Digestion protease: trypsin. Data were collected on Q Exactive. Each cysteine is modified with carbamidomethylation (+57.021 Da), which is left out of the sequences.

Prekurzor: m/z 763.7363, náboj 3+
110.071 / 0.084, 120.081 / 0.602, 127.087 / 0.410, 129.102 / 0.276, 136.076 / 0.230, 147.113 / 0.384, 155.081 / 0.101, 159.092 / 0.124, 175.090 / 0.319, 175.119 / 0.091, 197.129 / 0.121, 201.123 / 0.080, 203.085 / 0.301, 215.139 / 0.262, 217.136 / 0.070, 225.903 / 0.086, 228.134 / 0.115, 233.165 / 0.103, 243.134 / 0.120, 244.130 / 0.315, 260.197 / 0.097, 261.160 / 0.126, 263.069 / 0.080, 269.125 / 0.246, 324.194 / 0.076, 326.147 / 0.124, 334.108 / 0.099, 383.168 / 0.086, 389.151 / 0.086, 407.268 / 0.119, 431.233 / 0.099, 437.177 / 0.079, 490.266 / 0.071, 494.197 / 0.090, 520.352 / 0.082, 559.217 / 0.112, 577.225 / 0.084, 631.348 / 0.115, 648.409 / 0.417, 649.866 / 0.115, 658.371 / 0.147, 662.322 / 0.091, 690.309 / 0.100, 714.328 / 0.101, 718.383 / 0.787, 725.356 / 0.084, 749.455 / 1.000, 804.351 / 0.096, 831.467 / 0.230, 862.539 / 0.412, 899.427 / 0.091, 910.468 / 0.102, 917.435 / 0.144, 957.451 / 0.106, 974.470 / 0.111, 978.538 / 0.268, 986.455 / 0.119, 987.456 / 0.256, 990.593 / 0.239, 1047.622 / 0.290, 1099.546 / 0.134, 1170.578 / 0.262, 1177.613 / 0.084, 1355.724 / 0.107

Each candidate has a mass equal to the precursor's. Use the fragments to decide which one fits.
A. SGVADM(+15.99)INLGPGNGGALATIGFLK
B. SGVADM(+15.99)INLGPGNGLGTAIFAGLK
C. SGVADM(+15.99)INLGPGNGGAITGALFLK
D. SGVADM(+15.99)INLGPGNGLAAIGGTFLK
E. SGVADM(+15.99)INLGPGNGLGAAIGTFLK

C (SGVADM(+15.99)INLGPGNGGAITGALFLK). Looking at matched b and y ions, we get 14 for A, 12 for B, 16 for C, 12 for D and 13 for E.

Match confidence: 99%
Assigned peaks:
147.113  y1
260.197  y2
407.268  y3
520.352  y4
648.409  y6
749.455  y7
862.539  y8
990.593  y10
1047.622  y11
658.371  y14++
244.130  b3
577.225  b6
690.309  b7
804.351  b8
917.435  b9
974.470  b10
129.102  y1-H2O
649.866  y14-NH3++
1355.724  y15-NH3
559.217  b6-H2O
899.427  b9-H2O
910.468  b10-CH4SO
957.451  b10-NH3
662.322  a7
127.087  int. GP-CO
155.081  int. GP
197.129  int. IT-H2O
215.139  int. IT
228.134  int. IN
233.165  int. LF-CO
261.160  int. LF
263.069  int. DM(+15.99)
269.125  int. PGN
326.147  int. GPGN
334.108  int. ADM(+15.99)
383.168  int. PGNGG
120.081  immonium F